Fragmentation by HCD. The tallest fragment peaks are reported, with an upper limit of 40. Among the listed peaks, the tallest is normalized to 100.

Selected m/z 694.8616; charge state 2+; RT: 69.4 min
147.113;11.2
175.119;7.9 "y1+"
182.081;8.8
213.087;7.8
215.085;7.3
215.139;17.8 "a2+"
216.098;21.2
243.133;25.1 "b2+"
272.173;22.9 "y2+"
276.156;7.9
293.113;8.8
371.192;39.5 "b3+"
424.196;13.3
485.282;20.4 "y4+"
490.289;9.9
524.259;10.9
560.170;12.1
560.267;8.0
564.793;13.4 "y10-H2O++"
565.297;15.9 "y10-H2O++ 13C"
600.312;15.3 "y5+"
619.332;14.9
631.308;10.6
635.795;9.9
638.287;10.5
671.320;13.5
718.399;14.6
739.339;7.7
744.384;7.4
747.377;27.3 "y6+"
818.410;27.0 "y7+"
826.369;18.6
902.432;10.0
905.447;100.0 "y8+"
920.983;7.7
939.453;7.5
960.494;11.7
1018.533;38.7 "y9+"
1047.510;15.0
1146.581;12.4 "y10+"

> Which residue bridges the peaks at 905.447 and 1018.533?
gap=113.086; residue=leucine or isoleucine (L/I); residue mass=113.084

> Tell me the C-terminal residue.
Arginine, R.

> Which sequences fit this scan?
LEQISAFDNVPR
Confidence in the match: near certain